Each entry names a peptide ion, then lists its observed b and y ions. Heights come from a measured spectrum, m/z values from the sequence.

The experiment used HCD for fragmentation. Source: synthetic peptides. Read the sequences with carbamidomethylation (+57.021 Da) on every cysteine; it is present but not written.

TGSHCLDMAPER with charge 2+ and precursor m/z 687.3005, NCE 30
159.076 4 b2
175.119 23 y1
246.108 4 b3
383.167 32 b4
401.214 35 y3
472.251 22 y4
543.198 28 b5
564.750 62 y9++
603.292 58 y5
608.266 18 y10++
636.777 18 y11++
656.282 6 b6
718.319 41 y6
771.309 25 b7
831.403 54 y7
902.349 4 b8
973.387 23 b9
991.434 100 y8
1128.492 6 y9

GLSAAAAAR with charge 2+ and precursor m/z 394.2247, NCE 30
171.113 26 b2
175.119 20 y1
230.137 1 y5++
246.156 3 y2
258.145 9 b3
317.193 13 y3
388.230 43 y4
459.267 83 y5
530.305 34 y6
617.337 100 y7

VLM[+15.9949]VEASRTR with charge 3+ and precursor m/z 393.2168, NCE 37
175.119 47 y1
213.160 19 b2
216.638 2 y3++
260.154 4 y4++
276.167 19 y2
295.672 66 y5++
360.195 43 b3
409.728 100 y7++
451.742 92 b8++
459.264 2 b4
483.245 28 y8++
502.266 30 b9++
519.300 11 y4
539.787 6 y9++
588.306 2 b5
590.337 30 y5
659.343 19 b6
719.379 28 y6
818.448 13 y7

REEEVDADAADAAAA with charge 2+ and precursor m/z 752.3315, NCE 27
161.092 10 y2
232.129 5 y3
303.166 2 y4
415.194 4 b3
418.193 1 y5
472.701 17 b8++
508.220 54 b9++
543.739 39 b10++
544.236 15 b4
601.252 100 b11++
636.771 63 b12++
643.305 14 b5
672.289 15 b13++
707.808 3 b14++
758.332 9 b6
829.369 13 b7
944.396 23 b8
1015.433 15 b9
1086.470 10 b10
1201.497 14 b11
1272.534 10 b12
1343.571 7 b13

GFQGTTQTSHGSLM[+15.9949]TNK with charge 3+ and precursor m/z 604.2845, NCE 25
205.097 17 b2
333.156 9 b3
390.177 2 b4
452.221 1 y8++
495.737 2 y9++
546.261 8 y10++
592.273 2 b6
610.290 5 y11++
660.814 13 y12++
711.338 12 y13++
739.849 100 y14++
766.376 3 y7
803.878 29 y15++

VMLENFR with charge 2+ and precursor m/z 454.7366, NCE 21
231.116 36 b2
322.187 1 y2
339.682 8 y5++
344.200 4 b3
405.202 8 y6++
436.230 7 y3
565.273 22 y4
678.357 100 y5
809.397 18 y6

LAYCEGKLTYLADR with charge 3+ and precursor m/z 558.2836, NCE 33
175.119 66 y1
181.095 37 y3++
185.128 72 b2
237.637 4 y4++
290.146 12 y2
319.169 3 y5++
348.192 7 b3
361.183 63 y3
474.267 68 y4
490.282 5 y8++
508.222 3 b4
518.793 17 y9++
583.314 20 y10++
637.330 63 y5
663.330 100 y11++
692.352 1 b12++
694.286 1 b6
738.378 67 y6
744.861 98 y12++
780.380 63 y13++
822.381 7 b7
851.462 55 y7
935.466 3 b8
979.557 8 y8
1036.579 31 y9
1165.621 21 y10
1199.577 2 b10
1325.652 5 y11

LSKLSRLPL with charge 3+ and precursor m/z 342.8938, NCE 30
132.102 4 y1
201.123 6 b2
229.155 28 y2
329.218 20 b3
342.239 6 y3
343.221 45 b6++
399.763 10 b7++
413.779 10 y7++
442.302 4 b4
448.290 3 b8++
457.295 12 y8++
498.340 6 y4
585.372 51 y5
685.436 20 b6
698.456 100 y6

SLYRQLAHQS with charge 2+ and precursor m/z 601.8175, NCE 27
106.050 3 y1
201.123 2 b2
234.108 25 y2
371.167 22 y3
381.219 2 b6++
416.737 2 b7++
442.204 11 y4
485.267 50 b8++
501.759 3 y8++
520.288 5 b4
549.296 100 b9++
558.301 18 y9++
648.346 4 b5
683.347 2 y6
761.430 14 b6
832.468 62 b7
839.448 3 y7
969.526 69 b8
1002.512 4 y8

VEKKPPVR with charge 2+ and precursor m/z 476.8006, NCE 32
175.119 24 y1
229.118 8 b2
234.650 2 y4++
362.745 19 y6++
371.240 4 y3
427.266 9 y7++
468.293 100 y4
596.388 27 y5
724.483 18 y6
853.525 2 y7

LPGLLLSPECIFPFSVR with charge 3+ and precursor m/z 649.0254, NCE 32
175.119 8 y1
268.166 4 b3
303.174 28 y5++
361.219 4 y3
376.708 7 y6++
381.250 6 b4
494.334 10 b5
508.288 12 y4
605.341 100 y5
607.418 8 b6
694.450 15 b7
752.409 32 y6
865.493 6 y7
920.545 12 b9
1025.524 3 y8
1080.576 16 b10
1193.660 9 b11